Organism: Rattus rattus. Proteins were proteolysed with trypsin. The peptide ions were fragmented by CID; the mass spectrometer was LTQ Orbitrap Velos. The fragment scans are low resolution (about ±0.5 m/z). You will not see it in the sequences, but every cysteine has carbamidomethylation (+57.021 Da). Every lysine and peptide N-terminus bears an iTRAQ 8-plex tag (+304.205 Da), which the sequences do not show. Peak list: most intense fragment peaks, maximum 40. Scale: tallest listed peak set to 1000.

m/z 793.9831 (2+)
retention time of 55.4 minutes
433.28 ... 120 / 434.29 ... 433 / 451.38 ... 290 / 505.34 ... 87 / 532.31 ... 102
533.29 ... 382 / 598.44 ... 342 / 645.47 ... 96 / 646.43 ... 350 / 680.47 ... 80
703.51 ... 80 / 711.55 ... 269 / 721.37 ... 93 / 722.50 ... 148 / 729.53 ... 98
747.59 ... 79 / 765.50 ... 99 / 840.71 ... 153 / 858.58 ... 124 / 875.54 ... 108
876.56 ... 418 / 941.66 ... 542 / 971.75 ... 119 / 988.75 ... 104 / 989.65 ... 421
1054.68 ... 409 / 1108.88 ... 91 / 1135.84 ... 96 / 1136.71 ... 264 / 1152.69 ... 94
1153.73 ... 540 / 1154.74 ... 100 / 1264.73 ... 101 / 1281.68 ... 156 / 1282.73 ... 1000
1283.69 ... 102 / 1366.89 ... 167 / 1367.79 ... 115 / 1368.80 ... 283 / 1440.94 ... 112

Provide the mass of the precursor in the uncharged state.
That works out to 1585.952 Da: (m/z − 1.00728) × 2.

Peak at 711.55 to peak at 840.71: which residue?
The observed gap, 129.16, agrees with the residue mass of glutamate (E), 129.04.

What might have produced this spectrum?
EVLTEIFK (near certain)

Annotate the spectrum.
  451.38 y1
  598.44 y2
  711.55 y3
  840.71 y4
  941.66 y5
  1054.68 y6
  1153.73 y7
  434.29 b1
  533.29 b2
  646.43 b3
  747.59 b4
  876.56 b5
  989.65 b6
  1136.71 b7
  433.28 y1-H2O
  1135.84 y7-H2O
  729.53 b4-H2O
  858.58 b5-H2O
  505.34 a2
  1154.74 y7 isotope

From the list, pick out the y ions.
y1, y2, y3, y4, y5, y6 and y7.